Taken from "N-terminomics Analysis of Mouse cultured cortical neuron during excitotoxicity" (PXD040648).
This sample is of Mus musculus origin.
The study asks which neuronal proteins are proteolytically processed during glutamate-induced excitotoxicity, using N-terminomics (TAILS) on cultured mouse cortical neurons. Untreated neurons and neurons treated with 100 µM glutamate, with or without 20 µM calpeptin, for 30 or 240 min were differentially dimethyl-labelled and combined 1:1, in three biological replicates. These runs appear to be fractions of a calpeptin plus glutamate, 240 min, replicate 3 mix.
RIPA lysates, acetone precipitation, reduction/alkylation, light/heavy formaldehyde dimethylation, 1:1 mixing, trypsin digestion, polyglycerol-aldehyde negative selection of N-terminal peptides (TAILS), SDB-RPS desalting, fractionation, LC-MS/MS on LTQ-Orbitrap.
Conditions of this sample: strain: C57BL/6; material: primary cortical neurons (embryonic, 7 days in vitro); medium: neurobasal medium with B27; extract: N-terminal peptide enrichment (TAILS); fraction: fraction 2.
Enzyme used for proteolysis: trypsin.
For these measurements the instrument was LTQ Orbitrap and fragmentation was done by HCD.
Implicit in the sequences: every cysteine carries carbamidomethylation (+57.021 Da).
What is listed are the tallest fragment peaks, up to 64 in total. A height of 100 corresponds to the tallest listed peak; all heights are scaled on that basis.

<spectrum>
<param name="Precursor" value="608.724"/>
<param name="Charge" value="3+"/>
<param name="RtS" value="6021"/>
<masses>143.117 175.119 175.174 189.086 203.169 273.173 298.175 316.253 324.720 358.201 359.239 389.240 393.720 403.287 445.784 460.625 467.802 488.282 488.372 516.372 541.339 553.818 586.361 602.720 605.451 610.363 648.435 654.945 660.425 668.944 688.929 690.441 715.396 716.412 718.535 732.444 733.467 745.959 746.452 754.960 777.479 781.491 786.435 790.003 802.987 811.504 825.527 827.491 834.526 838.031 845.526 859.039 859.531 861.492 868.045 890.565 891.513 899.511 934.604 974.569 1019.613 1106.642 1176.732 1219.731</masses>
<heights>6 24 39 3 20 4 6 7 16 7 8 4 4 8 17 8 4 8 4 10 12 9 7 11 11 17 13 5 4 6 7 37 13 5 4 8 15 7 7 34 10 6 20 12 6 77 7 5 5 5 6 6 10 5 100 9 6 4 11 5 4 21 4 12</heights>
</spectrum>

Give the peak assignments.
175.119 = y(1) | 359.239 = y(3) | 488.282 = y(4) | 648.435 = y(5) | 324.720 = y(5)^2 | 777.479 = y(6) | 389.240 = y(6)^2 | 890.565 = y(7) | 445.784 = y(7)^2 | 1019.613 = y(8) | 1106.642 = y(9) | 553.818 = y(9)^2 | 1219.731 = y(10) | 610.363 = y(10)^2 | 690.441 = y(11)^2 | 754.960 = y(12)^2 | 811.504 = y(13)^2 | 541.339 = y(13)^3 | 868.045 = y(14)^2 | 203.169 = b(2) | 316.253 = b(3) | 605.451 = b(5) | 718.535 = b(6) | 403.287 = b(7)^2 | 934.604 = b(8) | 467.802 = b(8)^2 | 1176.732 = b(10) | 668.944 = b(11)^2 | 733.467 = b(12)^2 | 790.003 = b(13)^2 | 825.527 = b(14)^2 | 745.959 = y(12)-H2O^2 | 746.452 = y(12)-NH3^2 | 802.987 = y(13)-NH3^2 | 859.039 = y(14)-H2O^2 | 859.531 = y(14)-NH3^2 | 660.425 = b(11)-NH3^2 | 781.491 = b(13)-NH3^2 | 175.174 = a(2) | 602.720 = p-H2O^3 | 516.372 = internal ILEK(me2+4)

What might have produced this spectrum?
(me2+4)-GILEK(me2+4)ISEIEK(me2+4)EIAR - fairly confident